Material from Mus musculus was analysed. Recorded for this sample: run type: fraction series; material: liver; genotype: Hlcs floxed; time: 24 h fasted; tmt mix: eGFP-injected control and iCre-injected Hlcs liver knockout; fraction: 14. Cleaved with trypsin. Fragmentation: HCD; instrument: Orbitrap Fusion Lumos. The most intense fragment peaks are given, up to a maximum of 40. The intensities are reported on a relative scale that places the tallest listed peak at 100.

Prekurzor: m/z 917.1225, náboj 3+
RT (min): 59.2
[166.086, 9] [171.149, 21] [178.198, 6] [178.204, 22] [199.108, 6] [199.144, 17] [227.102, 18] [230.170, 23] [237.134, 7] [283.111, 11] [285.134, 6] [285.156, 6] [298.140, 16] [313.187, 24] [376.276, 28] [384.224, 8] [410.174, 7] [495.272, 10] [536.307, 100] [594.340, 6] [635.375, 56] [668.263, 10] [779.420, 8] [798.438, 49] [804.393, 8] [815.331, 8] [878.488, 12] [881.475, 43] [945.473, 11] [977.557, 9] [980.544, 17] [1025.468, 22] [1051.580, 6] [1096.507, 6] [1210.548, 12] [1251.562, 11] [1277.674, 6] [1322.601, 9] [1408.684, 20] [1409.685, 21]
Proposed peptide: VVNAPIFHVNSDDPEAVM(ox)YVC(cam)K(tmt)
Estimated probability: 99%
Mods: oxidation on M18, carbamidomethylation on C21 and a TMT 6/10/11-plex tag on K22 | Calculated mass: 2748.3454 Da | Error: +0.1 ppm | Cleavages seen: 11 of 21 | Source protein: 2-oxoglutarate dehydrogenase complex component E1 (Ogdh, Q60597) | Protein positions: 467-488 | Species: Mus musculus | Measured neutral mass: 2748.346 Da | Order not shown by the fragments: P5-H8, N10-D13, P14-V17
Peak annotations: 171.149 a2 | 199.108 int(PE-CO) | 199.144 b2 | 227.102 int(PE) | 230.170 tag ion | 237.134 int(HV) | 285.134 int(FH) | 285.156 int(VNA) | 298.140 int(PEA) | 313.187 b3 | 376.276 y1 | 384.224 b4 | 410.174 int(VM(ox)Y) | 495.272 int(PIFH) | 536.307 y2 | 594.340 int(PIFHV) | 635.375 y3 | 798.438 y4 | 878.488 b8 | 881.475 y5-CH4SO | 945.473 y5 | 977.557 b9 | 980.544 y6-CH4SO | 1051.580 y7-CH4SO | 1277.674 y9-CH4SO | 1408.684 b13 | 1409.685 b13+i